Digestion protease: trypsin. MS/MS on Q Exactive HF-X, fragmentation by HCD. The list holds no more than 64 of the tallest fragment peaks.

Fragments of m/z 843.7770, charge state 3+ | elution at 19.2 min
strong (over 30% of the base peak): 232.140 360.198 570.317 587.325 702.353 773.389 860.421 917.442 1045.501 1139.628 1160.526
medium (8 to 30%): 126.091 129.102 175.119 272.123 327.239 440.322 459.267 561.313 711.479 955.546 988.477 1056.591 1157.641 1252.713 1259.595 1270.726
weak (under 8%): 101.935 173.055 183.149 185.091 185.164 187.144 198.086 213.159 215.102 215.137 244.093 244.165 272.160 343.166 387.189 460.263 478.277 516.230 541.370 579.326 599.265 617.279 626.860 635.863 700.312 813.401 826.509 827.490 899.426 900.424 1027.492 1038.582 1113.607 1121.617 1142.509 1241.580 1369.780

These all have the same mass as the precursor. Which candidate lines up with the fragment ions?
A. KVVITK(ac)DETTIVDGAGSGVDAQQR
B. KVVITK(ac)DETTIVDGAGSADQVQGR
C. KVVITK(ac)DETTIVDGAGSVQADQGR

B: KVVITK(ac)DETTIVDGAGSADQVQGR. Compare the matched b and y ions: 21 for A, 25 for B and 23 for C.

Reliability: firm, 99%
Peaks accounted for: 917.44 y9, 1160.53 y12, 1045.50 y11, 702.35 y6, 773.39 y7, 587.33 y5, 860.42 y8, 232.14 y2, 570.32 b10-18^2+, 1139.63 b10-18, 360.20 y3, 1157.64 b10, 1259.60 y13, 1270.73 b11, 440.32 b4, 459.27 y4, 988.48 y10, 126.09 imm. K(ac)-17, 1056.59 b9, 327.24 b3, 955.55 b8, 1252.71 b11-18, 711.48 b6, 175.12 y1, 272.12 internal-VDG, 826.51 b7, 900.42 y9-17, 244.17 internal-TK(ac)-28, 1142.51 y12-18, 579.33 b10^2+, 626.86 b11-18^2+, 899.43 y9-18, 541.37 b5, 516.23 internal-TK(ac)DE, 1038.58 b9-18, 272.16 internal-TK(ac), 244.09 internal-DQ, 1027.49 y11-18, 1241.58 y13-18, 173.06 internal-DG, 387.19 internal-TK(ac)D, 215.14 internal-IT, 187.14 internal-IT-28, 213.16 internal-VI, 185.16 internal-VI-28, 635.86 b11^2+, 478.28 b8^2+, 215.10 internal-VD